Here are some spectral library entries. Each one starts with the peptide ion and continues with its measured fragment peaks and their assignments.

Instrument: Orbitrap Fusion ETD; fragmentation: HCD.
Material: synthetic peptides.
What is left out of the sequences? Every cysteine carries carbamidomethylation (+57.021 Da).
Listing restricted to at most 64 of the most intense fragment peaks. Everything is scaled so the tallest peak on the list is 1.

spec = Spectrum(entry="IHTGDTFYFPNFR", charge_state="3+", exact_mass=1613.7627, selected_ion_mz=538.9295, peaks=[(101.070,0.02),(110.071,0.15,"imm(H)"),(115.087,0.01),(120.081,0.73,"imm(F)"),(129.102,0.07),(130.086,0.02),(136.076,0.56,"imm(Y)"),(141.101,0.02),(143.117,0.02),(147.112,0.04),(147.391,0.02),(147.413,0.02),(147.461,0.01),(157.133,0.09),(159.092,0.02),(175.118,0.03,"y1"),(178.212,0.07),(183.149,0.09),(185.129,0.02),(197.128,0.02),(199.180,0.03),(201.123,0.03),(211.143,0.09),(212.102,0.02,"internal-PN"),(213.160,0.02),(217.134,0.02,"internal-FP-CO"),(219.147,0.02),(221.125,0.02),(233.162,0.02),(234.124,0.02),(243.130,0.02),(244.163,0.02),(245.128,0.03,"internal-FP"),(251.150,0.09,"b2"),(258.142,0.02),(267.144,0.26,"y4^2"),(283.144,0.10),(340.679,0.08,"y5^2"),(360.172,0.02),(436.230,0.09,"y3"),(480.759,0.02),(497.958,0.02),(516.259,0.03,"y4-NH3"),(524.245,0.02,"b5"),(533.282,1.00,"y4"),(541.298,0.02),(607.283,0.15,"b6-H2O"),(625.290,0.14,"b6"),(663.325,0.02,"y5-NH3"),(680.350,0.40,"y5"),(744.366,0.07,"a7"),(751.383,0.02),(754.349,0.19,"b7-H2O"),(759.372,0.02),(772.359,0.31,"b7"),(773.377,0.03),(819.418,0.02),(843.412,0.31,"y6"),(866.538,0.04),(892.431,0.02),(907.437,0.07,"a8"),(917.411,0.07,"b8-H2O"),(935.424,0.23,"b8"),(1082.510,0.02)])
Match probability: 99%